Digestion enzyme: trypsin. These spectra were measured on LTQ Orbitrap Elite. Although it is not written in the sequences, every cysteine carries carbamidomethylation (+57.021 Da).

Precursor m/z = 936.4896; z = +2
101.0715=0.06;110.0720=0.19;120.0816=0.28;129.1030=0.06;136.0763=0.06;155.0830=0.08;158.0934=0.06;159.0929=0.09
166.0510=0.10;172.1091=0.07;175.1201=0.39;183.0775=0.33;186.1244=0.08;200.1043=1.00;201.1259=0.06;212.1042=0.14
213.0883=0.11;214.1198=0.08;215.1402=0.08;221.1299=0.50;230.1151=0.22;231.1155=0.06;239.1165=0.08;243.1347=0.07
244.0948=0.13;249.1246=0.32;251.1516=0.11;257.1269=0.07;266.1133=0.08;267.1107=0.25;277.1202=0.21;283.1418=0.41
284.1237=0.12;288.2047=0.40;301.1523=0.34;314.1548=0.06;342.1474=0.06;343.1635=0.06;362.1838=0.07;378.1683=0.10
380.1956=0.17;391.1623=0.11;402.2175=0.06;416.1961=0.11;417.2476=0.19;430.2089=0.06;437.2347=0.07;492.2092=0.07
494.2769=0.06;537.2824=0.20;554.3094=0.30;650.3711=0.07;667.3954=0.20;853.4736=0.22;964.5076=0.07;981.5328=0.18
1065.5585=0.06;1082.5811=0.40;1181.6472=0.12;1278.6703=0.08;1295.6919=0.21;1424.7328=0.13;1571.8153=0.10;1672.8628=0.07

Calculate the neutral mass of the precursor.
It comes to 1870.965 Da, via (m/z − 1.00728) × 2.

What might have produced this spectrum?
AQTFENVTQWLHELR 99%

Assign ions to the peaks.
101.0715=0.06 imm(Q);110.0720=0.19 imm(H);120.0816=0.28 imm(F);129.1030=0.06 ?;136.0763=0.06 ?;155.0830=0.08 ?;158.0934=0.06 y1-NH3;159.0929=0.09 imm(W)
166.0510=0.10 ?;172.1091=0.07 a2;175.1201=0.39 y1;183.0775=0.33 b2-NH3;186.1244=0.08 int NV-CO;200.1043=1.00 b2;201.1259=0.06 int VT;212.1042=0.14 int QT-H2O
213.0883=0.11 ?;214.1198=0.08 int NV;215.1402=0.08 int EL-CO;221.1299=0.50 int TF-CO;230.1151=0.22 int QT;231.1155=0.06 int TF-H2O;239.1165=0.08 int HE-CO;243.1347=0.07 int EL
244.0948=0.13 int EN;249.1246=0.32 int TF;251.1516=0.11 int LH;257.1269=0.07 ?;266.1133=0.08 ?;267.1107=0.25 int HE;277.1202=0.21 int FE;283.1418=0.41 b3-H2O
284.1237=0.12 b3-NH3;288.2047=0.40 y2;301.1523=0.34 b3;314.1548=0.06 ?;342.1474=0.06 ?;343.1635=0.06 int ENV;362.1838=0.07 int LHE-H2O;378.1683=0.10 int TFE
380.1956=0.17 int LHE;391.1623=0.11 int FEN;402.2175=0.06 ?;416.1961=0.11 int TQW;417.2476=0.19 y3;430.2089=0.06 b4-H2O;437.2347=0.07 int WLH;492.2092=0.07 int TFEN
494.2769=0.06 ?;537.2824=0.20 y4-NH3;554.3094=0.30 y4;650.3711=0.07 y5-NH3;667.3954=0.20 y5;853.4736=0.22 y6;964.5076=0.07 y7-NH3;981.5328=0.18 y7
1065.5585=0.06 y8-NH3;1082.5811=0.40 y8;1181.6472=0.12 y9;1278.6703=0.08 y10-NH3;1295.6919=0.21 y10;1424.7328=0.13 y11;1571.8153=0.10 y12;1672.8628=0.07 y13

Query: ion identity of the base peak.
The peak at m/z 200.1043 belongs to b2, i.e. the first 2 residues (AQ), charge 1+.

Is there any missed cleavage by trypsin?
Zero missed sites.

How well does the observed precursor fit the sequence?
The theoretical value, m/z 936.4736, yields a relative error of +17.1 ppm.